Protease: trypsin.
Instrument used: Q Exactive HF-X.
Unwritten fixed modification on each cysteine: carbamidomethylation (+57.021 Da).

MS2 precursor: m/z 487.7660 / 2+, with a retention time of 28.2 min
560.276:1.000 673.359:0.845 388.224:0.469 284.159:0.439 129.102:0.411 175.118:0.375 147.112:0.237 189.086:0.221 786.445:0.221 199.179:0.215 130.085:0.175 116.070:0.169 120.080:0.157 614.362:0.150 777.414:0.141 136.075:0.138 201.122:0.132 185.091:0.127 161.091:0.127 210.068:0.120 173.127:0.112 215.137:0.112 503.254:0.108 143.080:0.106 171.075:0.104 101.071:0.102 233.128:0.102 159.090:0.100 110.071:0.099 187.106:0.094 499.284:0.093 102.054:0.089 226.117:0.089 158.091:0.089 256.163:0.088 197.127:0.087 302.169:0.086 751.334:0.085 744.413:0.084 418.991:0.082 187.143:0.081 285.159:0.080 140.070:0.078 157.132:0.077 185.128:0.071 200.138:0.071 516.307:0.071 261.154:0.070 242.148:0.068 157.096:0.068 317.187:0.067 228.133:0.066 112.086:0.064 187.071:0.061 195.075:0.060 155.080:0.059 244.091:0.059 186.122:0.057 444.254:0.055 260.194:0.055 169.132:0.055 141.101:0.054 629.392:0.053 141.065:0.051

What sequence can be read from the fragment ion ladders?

The uncharged mass of the precursor at m/z 487.7660 (2+) is 973.517 Da.

y ions, from the C-terminus, starting at water plus a proton (19.018):
y1 175.118: +156.100 = R
y3 317.187: +142.069 = perhaps A + A
y4 388.224: +71.037 = A
y5 503.254: +115.030 = D
y6 560.276: +57.022 = G
y7 673.359: +113.083 = L/I
y8 786.445: +113.086 = L/I
From the last y ion to the whole peptide (MH+): 188.08 = perhaps G + M, or S + T (order unknown)

b series read N-terminus first; origin at a proton (1.007):
b2 189.086: +188.079 = perhaps G + M, or S + T (order unknown)
b3 302.169: +113.083 = L/I

These steps get as far as [188.079]LLGDA[142.069]R, leaving the gaps open. Leu and Ile weigh the same, so both are written L.

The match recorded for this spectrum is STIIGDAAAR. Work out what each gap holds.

188.079: ST, 188.080 by calculation
142.069: AA, 142.074 by calculation
The whole peptide comes to 973.519 Da, against 973.517 measured.

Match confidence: confident, 99%
Peak annotations:
y(6) 560.28
y(7) 673.36
y(4) 388.22
b(3)-H2O 284.16
y(1) 175.12
b(2) 189.09
y(8) 786.45
a(2) 161.09
internal TI 215.14
y(5) 503.25
internal AA 143.08
b(2)-H2O 171.08
y(1)-NH3 158.09
internal TI-H2O 197.13
b(3) 302.17
internal TI-CO 187.14
y(3) 317.19
imm(R-NH3) 112.09
internal DA 187.07
internal GDA 244.09
y(9) 2+ 444.25